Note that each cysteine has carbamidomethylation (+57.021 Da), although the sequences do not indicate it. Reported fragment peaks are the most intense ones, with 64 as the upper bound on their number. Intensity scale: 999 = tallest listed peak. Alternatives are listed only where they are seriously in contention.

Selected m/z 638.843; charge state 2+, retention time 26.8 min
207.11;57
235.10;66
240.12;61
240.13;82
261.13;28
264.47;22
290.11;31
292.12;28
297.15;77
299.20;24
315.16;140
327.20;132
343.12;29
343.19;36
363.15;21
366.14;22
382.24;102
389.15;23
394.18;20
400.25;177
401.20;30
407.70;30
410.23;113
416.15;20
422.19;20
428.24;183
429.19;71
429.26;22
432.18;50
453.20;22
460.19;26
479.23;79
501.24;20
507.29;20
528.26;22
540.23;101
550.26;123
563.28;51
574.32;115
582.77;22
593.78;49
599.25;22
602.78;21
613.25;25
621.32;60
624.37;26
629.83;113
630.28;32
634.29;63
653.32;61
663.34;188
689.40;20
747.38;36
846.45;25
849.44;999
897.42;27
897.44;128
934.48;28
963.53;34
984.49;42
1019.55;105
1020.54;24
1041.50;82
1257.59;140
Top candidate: EKGIPVISYDR
Assignment confidence: 0.99
Next best: -
Modified residues: none | Elemental formula: C57H93N15O18 | Calculated monoisotopic mass: 1275.6823 Da | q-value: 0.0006 | Neutral mass: 1275.671 Da | Order not shown by the fragments: P5-V6, Y9-R11
Ions assigned: {"453.20": "y3", "540.23": "y4", "653.32": "y5", "849.44": "y7", "1019.55": "y9", "574.32": "y10++", "315.16": "b3", "428.24": "b4", "624.37": "b6", "240.13": "b2-H2O", "297.15": "b3-H2O", "410.23": "b4-H2O", "507.29": "b5-H2O", "400.25": "a4", "629.83": "p-H2O++"}
Further peaks fit a co-eluting peptide: GEEIVISTPDSK [z=2] - b4 429.19, b5 528.26, y6 634.29, y7 747.38, y8 846.45, b10 1041.50

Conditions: The proteins underwent trypsin digestion.